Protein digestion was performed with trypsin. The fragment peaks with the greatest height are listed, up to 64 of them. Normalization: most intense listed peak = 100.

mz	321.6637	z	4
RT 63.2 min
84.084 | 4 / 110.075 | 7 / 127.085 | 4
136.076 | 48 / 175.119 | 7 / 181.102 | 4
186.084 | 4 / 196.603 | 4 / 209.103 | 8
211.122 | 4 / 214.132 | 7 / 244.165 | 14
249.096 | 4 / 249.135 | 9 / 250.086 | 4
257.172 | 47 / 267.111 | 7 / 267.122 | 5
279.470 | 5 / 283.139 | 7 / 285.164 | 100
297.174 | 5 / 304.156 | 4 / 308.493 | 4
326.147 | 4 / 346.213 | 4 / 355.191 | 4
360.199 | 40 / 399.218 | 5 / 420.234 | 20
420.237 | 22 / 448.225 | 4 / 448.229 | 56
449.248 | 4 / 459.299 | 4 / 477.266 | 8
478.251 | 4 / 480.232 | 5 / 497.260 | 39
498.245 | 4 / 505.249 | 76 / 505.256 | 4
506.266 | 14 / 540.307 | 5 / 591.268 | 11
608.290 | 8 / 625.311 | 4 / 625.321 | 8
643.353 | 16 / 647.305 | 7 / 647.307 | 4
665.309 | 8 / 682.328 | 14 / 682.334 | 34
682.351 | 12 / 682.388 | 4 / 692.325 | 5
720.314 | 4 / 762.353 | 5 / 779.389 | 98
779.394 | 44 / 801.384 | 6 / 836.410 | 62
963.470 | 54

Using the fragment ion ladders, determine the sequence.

Precursor: m/z 321.6637; charge: 4+; neutral mass: 1282.626 Da.

Starting from water plus a proton (19.018), the y series reads from the C-terminus:
y1 175.119: +156.101 = R
y3 360.199: +185.080 = possibly A + N, or G + Q (order not shown)
y4 497.260: +137.061 = H
y5 625.321: +128.061 = Q
y6 682.334: +57.013 = G
y7 779.389: +97.055 = P
y8 836.410: +57.021 = G
Delta mass, final y ion to intact peptide (MH+): 447.22 = a gap of unknown composition

b series read N-terminus first; origin at a proton (1.007):
b1 214.132: +213.125 = R with the terminal +57.02
b2 285.164: +71.032 = A
b3 448.229: +163.065 = Y
b4 505.249: +57.020 = G

Sequence with mass gaps: (cam)-RAYGPGQH{185.080}R.

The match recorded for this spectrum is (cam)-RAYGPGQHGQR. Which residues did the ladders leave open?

The gap of 185.080 is GQ, calculated 185.080.
Its calculated mass is 1282.628 Da, and the precursor gives 1282.626.

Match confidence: 85%
Annotation:
mz,ion
136.076,immonium Y
175.119,y1
214.132,b1
249.135,y4^2
257.172,a2
279.470,y8^3
283.139,internal-PGQ
285.164,b2
360.199,y3
420.237,a3
448.229,b3
480.232,y4-17
497.260,y4
505.249,b4
608.290,y5-17
625.321,y5
665.309,y6-17
682.334,y6
762.353,y7-17
779.389,y7
836.410,y8
963.470,b9-18